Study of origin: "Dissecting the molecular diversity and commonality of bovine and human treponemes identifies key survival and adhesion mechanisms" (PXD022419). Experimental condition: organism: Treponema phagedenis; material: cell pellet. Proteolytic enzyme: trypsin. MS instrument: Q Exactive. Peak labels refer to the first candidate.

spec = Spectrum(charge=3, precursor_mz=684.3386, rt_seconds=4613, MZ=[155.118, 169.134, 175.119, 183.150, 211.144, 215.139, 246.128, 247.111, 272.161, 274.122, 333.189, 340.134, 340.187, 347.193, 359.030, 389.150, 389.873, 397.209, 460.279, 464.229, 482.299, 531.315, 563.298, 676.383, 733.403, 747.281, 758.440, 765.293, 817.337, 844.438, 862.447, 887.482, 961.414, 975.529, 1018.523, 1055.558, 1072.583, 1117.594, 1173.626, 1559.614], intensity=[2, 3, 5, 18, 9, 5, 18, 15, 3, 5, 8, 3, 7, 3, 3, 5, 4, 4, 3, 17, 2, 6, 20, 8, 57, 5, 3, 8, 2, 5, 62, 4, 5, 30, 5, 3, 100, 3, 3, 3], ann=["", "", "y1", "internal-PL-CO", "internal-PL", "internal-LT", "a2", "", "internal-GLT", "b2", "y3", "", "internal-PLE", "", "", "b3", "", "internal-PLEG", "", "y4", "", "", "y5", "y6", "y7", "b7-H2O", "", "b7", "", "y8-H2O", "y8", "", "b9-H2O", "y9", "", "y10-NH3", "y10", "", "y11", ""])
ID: C(+57.02)IDTSMGLTPLEGLVMGTR
Confidence: 0.99
Other candidates: none in contention
Formula: C85H147N23O29S3
Calculated mass: 2049.9897 Da
Precursor error: +2.1 ppm
Intensity explained: 86%
Backbone bonds with an ion: 13 of 18
Protein match: Acetate kinase (ackA, A0A0B7H073)
Location: 222-240
Stretches of unproven order: C1-I2, T4-G7, G17-T18